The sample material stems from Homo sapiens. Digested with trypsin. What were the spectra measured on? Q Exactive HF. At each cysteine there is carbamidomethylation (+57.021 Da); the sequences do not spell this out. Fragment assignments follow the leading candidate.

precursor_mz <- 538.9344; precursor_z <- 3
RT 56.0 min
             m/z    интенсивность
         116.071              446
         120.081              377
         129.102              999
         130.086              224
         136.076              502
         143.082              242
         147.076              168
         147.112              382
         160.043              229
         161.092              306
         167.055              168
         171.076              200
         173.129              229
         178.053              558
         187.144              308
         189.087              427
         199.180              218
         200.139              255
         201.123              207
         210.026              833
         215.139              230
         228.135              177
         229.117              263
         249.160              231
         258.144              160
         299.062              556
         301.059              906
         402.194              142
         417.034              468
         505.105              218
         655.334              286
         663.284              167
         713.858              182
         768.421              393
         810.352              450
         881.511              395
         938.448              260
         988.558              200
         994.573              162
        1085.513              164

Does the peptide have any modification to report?
Yes - deamidation on Q9.

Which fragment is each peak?
147.112 y1 +K, 663.284 y5, 810.352 y6 +F, 938.448 y7 +K, 1085.513 y8 +F, 713.858 y11²⁺ +VEL, 189.087 b2 +ST, 129.102 y1-H2O, 130.086 y1-NH3, 258.144 y2-H2O, 171.076 b2-H2O, 161.092 a2, 120.081 immonium F

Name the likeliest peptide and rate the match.
STVELFKFQ[Deamidated]EEEK (0.95)

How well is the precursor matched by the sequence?
The m/z should be 538.9348 in theory, so the error is -0.7 ppm.

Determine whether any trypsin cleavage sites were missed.
It contains 1, located after K7.

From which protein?
Serum paraoxonase/arylesterase 1 (PON1, P27169), residues 139 to 151.

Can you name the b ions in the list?
b2.